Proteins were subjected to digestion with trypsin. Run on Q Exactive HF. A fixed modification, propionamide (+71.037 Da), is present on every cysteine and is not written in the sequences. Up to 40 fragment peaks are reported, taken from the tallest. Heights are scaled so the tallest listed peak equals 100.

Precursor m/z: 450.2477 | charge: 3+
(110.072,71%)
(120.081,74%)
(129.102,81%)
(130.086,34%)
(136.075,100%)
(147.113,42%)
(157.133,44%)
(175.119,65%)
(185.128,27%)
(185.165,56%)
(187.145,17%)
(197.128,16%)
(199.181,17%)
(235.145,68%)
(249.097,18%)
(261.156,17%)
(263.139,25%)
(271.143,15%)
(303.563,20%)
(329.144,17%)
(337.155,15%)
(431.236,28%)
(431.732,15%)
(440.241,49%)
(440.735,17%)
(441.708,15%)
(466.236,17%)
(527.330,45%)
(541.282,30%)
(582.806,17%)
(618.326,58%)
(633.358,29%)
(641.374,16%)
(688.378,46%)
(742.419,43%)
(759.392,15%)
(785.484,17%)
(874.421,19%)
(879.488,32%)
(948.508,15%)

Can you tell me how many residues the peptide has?
13 residues in total.

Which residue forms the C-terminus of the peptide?
Arginine, i.e. R.

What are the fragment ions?
110.072 -> imm H, 157.133 -> a2, 175.119 -> y1, 185.128 -> b2, 431.236 -> y8-H2O 2+, 431.732 -> y8-NH3 2+, 440.241 -> y8 2+, 527.330 -> y5, 582.806 -> y11 2+, 618.326 -> y12 2+, 641.374 -> y6, 742.419 -> y7, 879.488 -> y8

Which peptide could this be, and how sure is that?
IADGIHTNPAALR
Estimated confidence: 0.99

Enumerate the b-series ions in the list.
b2.

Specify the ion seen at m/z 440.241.
Peak at m/z 440.241, assigned y8 2+: the last 8 residues (HTNPAALR), charge 2+.

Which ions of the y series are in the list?
y1, y5, y6, y7, y8, y11 and y12.